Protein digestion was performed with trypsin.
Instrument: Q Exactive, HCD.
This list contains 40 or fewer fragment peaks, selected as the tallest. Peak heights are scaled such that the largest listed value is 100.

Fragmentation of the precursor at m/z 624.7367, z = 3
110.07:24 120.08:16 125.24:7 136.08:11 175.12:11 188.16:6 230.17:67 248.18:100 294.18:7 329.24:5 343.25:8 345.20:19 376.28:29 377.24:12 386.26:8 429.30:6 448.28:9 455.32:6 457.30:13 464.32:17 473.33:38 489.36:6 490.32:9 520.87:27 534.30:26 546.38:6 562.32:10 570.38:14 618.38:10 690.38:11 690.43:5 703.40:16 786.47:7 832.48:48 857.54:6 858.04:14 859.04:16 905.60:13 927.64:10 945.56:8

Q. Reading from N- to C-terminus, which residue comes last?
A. Residue: lysine (K).

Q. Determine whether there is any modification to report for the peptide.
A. Yes, list a TMT 6/10/11-plex tag on the N-terminus, a TMT 6/10/11-plex tag on K9 and a TMT 6/10/11-plex tag on K11.

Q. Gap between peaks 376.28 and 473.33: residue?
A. The residue matching the gap of 97.05 is proline (P), residue mass 97.05.

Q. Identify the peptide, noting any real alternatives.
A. (tmt)-GGLLFDLPK(tmt)PK(tmt)
Assignment confidence: high
Competing matches: none in contention

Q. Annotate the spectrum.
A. Imm-F at 120.08; cleaved tag at 230.17; y1+ at 376.28; a3+ at 429.30; y2-H2O+ at 455.32; b3+ at 457.30; y4++ at 464.32; y2+ at 473.33; y5++ at 520.87; b4+ at 570.38; b6+ at 832.48; y4+ at 927.64; b7+ at 945.56

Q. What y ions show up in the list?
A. y1, y2, y4 and y5.